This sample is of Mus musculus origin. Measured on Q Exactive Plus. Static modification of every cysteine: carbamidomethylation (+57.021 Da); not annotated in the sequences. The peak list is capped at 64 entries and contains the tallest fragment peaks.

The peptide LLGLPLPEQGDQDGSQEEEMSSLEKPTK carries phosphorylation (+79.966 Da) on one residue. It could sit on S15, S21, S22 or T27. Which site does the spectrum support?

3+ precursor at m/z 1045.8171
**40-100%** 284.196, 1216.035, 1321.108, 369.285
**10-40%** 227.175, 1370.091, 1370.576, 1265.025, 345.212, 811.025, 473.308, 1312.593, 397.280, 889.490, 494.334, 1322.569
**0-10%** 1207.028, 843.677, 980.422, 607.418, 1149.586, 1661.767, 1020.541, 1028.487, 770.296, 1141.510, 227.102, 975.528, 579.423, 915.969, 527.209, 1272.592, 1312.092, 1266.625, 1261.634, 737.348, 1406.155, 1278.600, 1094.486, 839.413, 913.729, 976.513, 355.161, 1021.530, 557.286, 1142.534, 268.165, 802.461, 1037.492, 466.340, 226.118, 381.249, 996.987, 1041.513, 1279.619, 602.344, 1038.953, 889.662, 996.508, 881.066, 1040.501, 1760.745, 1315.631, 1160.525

The modified site is S15, giving LLGLPLPEQGDQDGS[Phospho]QEEEMSSLEKPTK. For y8 at 889.490, y9 at 1020.541 and y10 at 1149.586, S15 gives a match and placement on S21 gives none. Supporting ion data: y8 at 889.490, y9 at 1020.541 and y10 at 1149.586. Fit: S15, not S22. With the modification on S15 there is a fit to y3 at 345.212, y4 at 473.308 and y8 at 889.490; with it on T27 there is not.

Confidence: 0.99
Peaks accounted for:
227.102,internal PE
227.175,b2
268.165,internal GLP
284.196,b3
345.212,y3
355.161,internal PEQ
369.285,a4
381.249,internal LGLP
397.280,b4
466.340,a5
473.308,y4
494.334,b5
527.209,internal PEQGD
579.423,a6
602.344,y5
607.418,b6
802.461,y7
889.490,y8
1020.541,y9
1021.530,y9+i
1038.953,y19-H3PO4²⁺
1149.586,y10
1216.035,y22-H3PO4²⁺
1265.025,y22²⁺
1272.592,y23-H3PO4²⁺
1278.600,y11
1279.619,y11+i
1321.108,y24-H3PO4²⁺
1370.091,y24²⁺
1370.576,y24²⁺+i
1406.155,y26-H3PO4²⁺
1661.767,y15-H3PO4